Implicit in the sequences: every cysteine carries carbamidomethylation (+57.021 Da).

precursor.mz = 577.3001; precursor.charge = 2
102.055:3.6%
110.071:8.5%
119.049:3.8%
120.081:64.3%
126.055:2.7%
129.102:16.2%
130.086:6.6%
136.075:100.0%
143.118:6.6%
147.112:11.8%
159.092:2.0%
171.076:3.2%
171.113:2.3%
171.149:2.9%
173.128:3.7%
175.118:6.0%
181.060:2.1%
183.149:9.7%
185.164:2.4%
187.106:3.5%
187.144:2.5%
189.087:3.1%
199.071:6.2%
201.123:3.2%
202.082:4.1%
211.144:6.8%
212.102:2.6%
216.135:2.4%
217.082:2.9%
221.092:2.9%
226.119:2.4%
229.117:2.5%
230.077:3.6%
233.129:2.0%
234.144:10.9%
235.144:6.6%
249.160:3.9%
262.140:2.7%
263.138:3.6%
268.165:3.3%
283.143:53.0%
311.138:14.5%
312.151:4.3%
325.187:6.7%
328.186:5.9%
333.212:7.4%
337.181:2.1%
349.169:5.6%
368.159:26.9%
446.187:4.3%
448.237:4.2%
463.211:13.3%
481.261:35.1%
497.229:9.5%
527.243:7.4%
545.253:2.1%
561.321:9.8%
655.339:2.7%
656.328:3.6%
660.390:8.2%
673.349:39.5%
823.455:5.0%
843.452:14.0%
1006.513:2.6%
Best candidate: FYGLPINSDK
Confidence: 99%
Modifications: none
Chemical formula: C54H80N12O16
Calculated monoisotopic mass: 1152.5815 Da
Intensity explained: 69%
Backbone bonds with an ion: 8 of 9
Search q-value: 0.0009
Stretches of unproven order: P5-I6
Labelled peaks:
m/z 136.075: Y immonium
m/z 120.081: F immonium
m/z 283.143: a2
m/z 673.349: y6
m/z 368.159: b3
m/z 129.102: y1-H2O
m/z 311.138: b2
m/z 843.452: y8
m/z 463.211: y4
m/z 147.112: y1
m/z 183.149: LP-CO internal
m/z 527.243: PINSD internal
m/z 211.144: LP internal
m/z 325.187: PIN internal
m/z 130.086: y1-NH3
m/z 143.118: GL-CO internal
m/z 349.169: y3
m/z 446.187: y4-NH3
m/z 202.082: NS internal
m/z 656.328: y6-NH3
m/z 268.165: GLP internal
m/z 221.092: YG internal
m/z 262.140: y2
m/z 655.339: y6-H2O
m/z 1006.513: y9
m/z 171.113: GL internal
m/z 337.181: y6²⁺

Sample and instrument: Proteins were digested with trypsin. Mass spectrometer: Q Exactive. Fragmentation method: HCD.